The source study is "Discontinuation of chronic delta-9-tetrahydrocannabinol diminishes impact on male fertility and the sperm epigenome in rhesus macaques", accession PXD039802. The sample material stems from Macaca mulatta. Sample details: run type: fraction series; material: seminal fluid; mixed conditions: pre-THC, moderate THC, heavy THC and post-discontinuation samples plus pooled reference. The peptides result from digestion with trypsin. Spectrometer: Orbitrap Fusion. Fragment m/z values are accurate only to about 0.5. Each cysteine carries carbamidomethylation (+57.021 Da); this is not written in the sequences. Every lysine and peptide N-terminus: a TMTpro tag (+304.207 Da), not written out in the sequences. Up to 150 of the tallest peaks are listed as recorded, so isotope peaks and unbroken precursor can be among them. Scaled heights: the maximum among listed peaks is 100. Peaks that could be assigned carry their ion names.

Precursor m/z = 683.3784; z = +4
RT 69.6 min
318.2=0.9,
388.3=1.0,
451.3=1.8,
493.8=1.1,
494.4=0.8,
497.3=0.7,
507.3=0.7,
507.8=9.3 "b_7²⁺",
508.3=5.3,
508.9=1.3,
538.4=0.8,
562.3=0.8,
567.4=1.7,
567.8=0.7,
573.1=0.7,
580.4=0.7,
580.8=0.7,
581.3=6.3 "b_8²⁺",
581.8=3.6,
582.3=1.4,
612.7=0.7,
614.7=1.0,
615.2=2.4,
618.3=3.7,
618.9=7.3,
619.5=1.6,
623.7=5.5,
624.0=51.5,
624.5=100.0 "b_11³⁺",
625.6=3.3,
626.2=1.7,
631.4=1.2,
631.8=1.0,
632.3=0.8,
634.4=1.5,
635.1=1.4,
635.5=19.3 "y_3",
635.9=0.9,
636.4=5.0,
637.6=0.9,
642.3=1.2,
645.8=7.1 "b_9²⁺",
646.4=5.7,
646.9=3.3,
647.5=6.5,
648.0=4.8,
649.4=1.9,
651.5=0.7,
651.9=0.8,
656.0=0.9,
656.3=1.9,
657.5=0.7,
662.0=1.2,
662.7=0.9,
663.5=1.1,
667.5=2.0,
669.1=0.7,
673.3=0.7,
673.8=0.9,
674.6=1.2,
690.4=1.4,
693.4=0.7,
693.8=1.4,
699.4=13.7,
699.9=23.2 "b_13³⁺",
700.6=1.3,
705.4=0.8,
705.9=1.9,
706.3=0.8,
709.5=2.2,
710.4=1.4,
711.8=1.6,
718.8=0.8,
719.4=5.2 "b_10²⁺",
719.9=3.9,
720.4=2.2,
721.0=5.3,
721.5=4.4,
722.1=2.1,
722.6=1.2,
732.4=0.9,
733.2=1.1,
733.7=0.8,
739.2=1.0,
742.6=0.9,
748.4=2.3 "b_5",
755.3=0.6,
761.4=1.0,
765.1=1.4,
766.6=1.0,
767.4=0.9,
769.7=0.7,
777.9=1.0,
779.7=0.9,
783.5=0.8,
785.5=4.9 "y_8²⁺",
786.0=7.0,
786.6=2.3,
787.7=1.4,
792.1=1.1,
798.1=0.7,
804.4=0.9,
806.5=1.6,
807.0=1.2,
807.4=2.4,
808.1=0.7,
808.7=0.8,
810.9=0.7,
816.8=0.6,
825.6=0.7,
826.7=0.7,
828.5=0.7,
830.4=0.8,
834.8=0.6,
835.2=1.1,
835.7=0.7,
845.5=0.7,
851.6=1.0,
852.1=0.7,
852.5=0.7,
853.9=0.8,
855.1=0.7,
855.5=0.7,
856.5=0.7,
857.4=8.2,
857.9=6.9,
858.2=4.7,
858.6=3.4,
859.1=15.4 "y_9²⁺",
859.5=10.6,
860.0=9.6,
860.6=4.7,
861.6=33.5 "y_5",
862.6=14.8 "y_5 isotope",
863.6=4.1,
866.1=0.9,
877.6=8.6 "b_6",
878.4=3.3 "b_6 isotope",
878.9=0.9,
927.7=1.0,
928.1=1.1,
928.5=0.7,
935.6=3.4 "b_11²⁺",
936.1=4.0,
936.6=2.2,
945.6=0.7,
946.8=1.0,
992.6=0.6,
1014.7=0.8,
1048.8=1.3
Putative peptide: EAGSVEHFEFKPEPSK
Certainty: very high
Modified residues: only the fixed ones; Error: -0.0 ppm; Share of listed intensity explained: 45%; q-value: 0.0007; Species: Macaca mulatta